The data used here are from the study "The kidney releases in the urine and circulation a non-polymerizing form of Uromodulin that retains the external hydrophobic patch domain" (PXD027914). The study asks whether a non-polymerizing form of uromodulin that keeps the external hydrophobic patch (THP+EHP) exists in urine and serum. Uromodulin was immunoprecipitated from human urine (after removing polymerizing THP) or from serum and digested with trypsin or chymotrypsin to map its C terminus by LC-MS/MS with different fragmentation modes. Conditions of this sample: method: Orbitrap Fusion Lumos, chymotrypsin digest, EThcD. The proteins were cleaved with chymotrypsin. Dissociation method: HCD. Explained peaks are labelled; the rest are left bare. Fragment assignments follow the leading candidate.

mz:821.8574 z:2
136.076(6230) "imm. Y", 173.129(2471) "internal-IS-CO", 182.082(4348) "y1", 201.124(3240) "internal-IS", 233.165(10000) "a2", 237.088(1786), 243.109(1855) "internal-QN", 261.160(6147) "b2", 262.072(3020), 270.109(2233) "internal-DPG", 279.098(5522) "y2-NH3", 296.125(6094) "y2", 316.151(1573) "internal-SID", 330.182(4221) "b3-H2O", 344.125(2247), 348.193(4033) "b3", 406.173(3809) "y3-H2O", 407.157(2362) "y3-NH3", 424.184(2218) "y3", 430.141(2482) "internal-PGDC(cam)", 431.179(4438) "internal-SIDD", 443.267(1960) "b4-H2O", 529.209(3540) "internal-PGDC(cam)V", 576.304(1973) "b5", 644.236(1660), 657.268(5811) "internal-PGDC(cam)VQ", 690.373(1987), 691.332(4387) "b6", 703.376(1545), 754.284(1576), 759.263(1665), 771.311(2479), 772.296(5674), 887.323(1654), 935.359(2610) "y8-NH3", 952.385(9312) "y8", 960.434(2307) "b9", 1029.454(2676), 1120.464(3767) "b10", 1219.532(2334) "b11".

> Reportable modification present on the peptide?
Yes. What should be reported: carbamidomethylation on C10.

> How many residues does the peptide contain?
Residue count: 14.

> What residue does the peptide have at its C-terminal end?
Tyrosine, i.e. Y.

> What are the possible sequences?
FISIDDPGDC(cam)VQNY (99%)

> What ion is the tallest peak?
Ion a2 is the peak at m/z 233.165: the first 2 residues (FI), charge 1+, minus CO.

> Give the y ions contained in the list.
y1, y2, y3 and y8.